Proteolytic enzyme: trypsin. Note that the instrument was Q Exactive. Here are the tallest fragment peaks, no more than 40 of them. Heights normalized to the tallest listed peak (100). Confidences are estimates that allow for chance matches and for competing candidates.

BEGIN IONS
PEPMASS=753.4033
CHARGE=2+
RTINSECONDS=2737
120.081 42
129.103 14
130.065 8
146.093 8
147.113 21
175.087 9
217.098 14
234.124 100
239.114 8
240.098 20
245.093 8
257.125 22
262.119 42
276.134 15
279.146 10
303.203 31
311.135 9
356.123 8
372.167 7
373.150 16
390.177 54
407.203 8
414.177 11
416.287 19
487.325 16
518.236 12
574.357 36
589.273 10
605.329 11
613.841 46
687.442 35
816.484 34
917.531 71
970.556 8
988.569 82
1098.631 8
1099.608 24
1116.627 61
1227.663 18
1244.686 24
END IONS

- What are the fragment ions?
  120.08 → F immonium
129.10 → y1-H2O
147.11 → y1
234.12 → a2
245.09 → b2-NH3
257.13 → QQ internal
262.12 → b2
276.13 → FQ internal
303.20 → y3
372.17 → b3-H2O
373.15 → b3-NH3
390.18 → b3
416.29 → y4
487.33 → y5
518.24 → b4
574.36 → y6
589.27 → b5
613.84 → y12-H2O^2
687.44 → y7
816.48 → y8
917.53 → y9
970.56 → y10-H2O
988.57 → y10
1099.61 → y11-NH3
1116.63 → y11
1227.66 → y12-NH3
1244.69 → y12

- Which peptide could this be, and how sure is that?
  1. NFQQATELSALGVK - confident, 99%

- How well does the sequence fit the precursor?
  Against the calculated m/z of 753.4016, the error is +2.3 ppm.

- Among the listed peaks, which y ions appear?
  y1, y3, y4, y5, y6, y7, y8, y9, y10, y11 and y12.

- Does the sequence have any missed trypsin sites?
  No missed sites.

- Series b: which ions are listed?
  b2, b3, b4 and b5.